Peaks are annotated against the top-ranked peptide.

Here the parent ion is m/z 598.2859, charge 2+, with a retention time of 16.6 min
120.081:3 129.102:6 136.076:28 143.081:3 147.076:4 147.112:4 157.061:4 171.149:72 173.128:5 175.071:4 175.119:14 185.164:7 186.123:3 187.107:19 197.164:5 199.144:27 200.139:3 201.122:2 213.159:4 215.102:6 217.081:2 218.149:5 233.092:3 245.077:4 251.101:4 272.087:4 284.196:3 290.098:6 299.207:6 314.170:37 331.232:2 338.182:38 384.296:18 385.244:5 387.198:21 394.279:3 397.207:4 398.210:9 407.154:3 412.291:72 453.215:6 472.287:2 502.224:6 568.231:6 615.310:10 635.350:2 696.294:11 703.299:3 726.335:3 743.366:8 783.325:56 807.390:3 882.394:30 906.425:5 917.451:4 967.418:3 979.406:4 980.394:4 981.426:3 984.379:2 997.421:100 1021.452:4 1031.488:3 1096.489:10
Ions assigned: y1 175.119 | y2 338.182 | y4 568.231 | y5 696.294 | y6 783.325 | y7 882.394 | y8 997.421 | y9 1096.489 | b2 199.144 | b3 314.170 | b9 1021.452 | y8-18 979.406 | y8-17 980.394 | b7-17 726.335 | a2 171.149 | int(VS) 187.107 | int(VD) 215.102 | Y immonium 136.076
Best candidate: VVDVSQDDYR
Assignment confidence: 0.99
Competing matches: none
Theoretical neutral mass: 1194.5517 Da
Matched intensity: 62%
Bond coverage: 8 of 9
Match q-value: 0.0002

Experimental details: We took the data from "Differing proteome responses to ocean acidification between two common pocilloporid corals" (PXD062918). Derived from Stylophora pistillata. The sample: material: whole body tissue; treatment: seawater pCO2 ~480 ppm (control); time: 62 days; medium: seawater at 28 C; method: Q Exactive HF, label-free. Digest: trypsin. Fragmentation mode: HCD.